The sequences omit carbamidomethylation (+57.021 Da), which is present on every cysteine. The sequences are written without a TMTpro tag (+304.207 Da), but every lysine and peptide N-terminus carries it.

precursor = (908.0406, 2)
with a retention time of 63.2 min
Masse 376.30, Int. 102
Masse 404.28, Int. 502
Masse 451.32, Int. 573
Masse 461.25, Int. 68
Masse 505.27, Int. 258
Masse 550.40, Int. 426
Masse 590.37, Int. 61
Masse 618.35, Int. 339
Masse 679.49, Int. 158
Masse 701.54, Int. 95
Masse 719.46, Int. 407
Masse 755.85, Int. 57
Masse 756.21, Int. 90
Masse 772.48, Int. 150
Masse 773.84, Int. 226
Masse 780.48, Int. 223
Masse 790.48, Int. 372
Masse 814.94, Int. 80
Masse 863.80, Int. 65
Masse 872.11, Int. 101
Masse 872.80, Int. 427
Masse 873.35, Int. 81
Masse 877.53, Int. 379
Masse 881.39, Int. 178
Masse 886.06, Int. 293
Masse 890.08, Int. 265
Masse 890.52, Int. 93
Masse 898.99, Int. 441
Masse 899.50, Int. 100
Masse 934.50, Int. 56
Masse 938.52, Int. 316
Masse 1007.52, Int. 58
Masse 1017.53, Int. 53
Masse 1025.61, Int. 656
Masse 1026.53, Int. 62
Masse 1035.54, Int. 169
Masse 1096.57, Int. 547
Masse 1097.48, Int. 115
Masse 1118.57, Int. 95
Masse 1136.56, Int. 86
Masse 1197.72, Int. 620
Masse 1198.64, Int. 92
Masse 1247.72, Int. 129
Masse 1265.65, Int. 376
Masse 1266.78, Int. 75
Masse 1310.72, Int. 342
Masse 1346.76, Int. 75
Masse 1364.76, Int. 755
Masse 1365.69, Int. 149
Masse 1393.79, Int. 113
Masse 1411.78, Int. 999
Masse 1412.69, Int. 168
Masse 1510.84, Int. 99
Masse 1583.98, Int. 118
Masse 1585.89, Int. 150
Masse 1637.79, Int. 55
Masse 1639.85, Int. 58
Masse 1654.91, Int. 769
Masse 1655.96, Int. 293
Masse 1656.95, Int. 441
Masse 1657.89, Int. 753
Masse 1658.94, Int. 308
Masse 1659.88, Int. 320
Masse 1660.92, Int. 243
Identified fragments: 451.32 y1, 550.40 y2, 679.49 y3, 780.48 y4, 881.39 y5, 938.52 y6, 1025.61 y7, 1096.57 y8, 1197.72 y9, 1310.72 y10, 1411.78 y11, 404.28 b1, 505.27 b2, 618.35 b3, 719.46 b4, 790.48 b5, 877.53 b6, 934.50 b7, 1035.54 b8, 1136.56 b9, 1265.65 b10, 1364.76 b11, 1007.52 y7-H2O, 1393.79 y11-H2O, 701.54 b4-H2O, 772.48 b5-H2O, 1017.53 b8-H2O, 1118.57 b9-H2O, 1247.72 b10-H2O, 1346.76 b11-H2O, 376.30 a1, 590.37 a3, 898.99 parent-H2O(2+), 1026.53 y7 13C, 1097.48 y8 13C, 1198.64 y9 13C, 1266.78 b10 13C, 1365.69 b11 13C, 1412.69 y11 13C
Call: VTLTASGTTEVK 99%
Mods: only the fixed ones; Chemical formula: C67[13C]14H141N15[15N]4O26; Theoretical neutral mass: 1814.0646 Da; Precursor mass error: +1.1 ppm; Share of listed intensity explained: 66%; Backbone bonds with an ion: 11 of 11; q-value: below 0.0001; Source protein: Putative secreted protein (KY5_1774c, A0A291Q5B0); Position in protein: 171-182; Taxon: Streptomyces formicae; Order taken from the database: none

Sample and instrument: The sample originates from Streptomyces formicae. Conditions of this sample: material: whole-cell biomass; medium: SFM agar; time: 5 days growth. Protease used: trypsin. MS instrument: Orbitrap Eclipse | fragmentation: CID. Fragment m/z values are accurate only to about 0.5.